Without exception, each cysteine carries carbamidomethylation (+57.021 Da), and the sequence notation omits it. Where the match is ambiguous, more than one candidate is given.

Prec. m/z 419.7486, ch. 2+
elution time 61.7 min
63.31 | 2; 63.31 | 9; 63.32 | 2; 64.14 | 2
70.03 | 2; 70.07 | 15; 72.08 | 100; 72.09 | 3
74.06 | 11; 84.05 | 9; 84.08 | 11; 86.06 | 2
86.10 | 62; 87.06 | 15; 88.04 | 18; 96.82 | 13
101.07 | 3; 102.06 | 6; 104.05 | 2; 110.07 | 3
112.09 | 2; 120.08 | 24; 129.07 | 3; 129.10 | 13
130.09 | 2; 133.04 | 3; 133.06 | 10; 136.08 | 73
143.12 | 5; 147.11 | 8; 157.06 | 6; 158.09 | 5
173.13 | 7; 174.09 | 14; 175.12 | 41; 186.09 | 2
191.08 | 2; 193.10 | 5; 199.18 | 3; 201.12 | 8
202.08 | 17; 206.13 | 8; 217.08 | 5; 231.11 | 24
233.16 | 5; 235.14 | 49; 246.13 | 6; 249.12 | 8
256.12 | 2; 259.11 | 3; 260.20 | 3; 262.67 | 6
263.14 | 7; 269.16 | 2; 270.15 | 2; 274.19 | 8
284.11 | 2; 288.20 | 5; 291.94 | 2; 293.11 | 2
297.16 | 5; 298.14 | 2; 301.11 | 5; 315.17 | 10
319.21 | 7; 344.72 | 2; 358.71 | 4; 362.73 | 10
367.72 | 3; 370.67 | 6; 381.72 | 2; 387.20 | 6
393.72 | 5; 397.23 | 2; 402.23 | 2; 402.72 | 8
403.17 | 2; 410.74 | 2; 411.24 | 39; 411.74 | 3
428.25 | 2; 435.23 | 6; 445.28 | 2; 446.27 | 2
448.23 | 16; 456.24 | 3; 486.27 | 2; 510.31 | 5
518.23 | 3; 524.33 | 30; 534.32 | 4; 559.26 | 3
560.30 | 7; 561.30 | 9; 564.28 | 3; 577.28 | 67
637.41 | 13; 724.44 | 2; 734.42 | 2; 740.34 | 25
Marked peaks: 72.08 is Imm-V | 86.10 is Imm-L/I | 175.12 is y1 | 411.24 is y3 | 524.33 is y4 | 202.08 is b2 | 87.06 is a1 | 174.09 is a2 | 637.41 is y5 | 315.17 is b3 | 362.73 is y6++ | 274.19 is y2 | 319.21 is y5++ | 262.67 is y4++ | 297.16 is b3-H2O | 158.09 is y1-NH3 | 110.07 is Imm-H | 724.44 is y6 | 410.74 is precursor-H2O++ | 112.09 is Imm-R-NH3 | 428.25 is b4 | 298.14 is b3-NH3
Proposed peptide: NSLLHVR (0.99)
Mods: none | Chemical formula: C36H63N13O10 | Monoisotopic mass: 837.4821 Da | Mass error: +0.7 ppm | Bond coverage: 6 of 6 | Observed mass: 837.483 Da | Order taken from the database: none

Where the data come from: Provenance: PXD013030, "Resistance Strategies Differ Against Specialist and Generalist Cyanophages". The sample: organism: Synechococcus; treatment: uninfected. enzyme=trypsin. MS instrument: Q Exactive | fragmentation: HCD.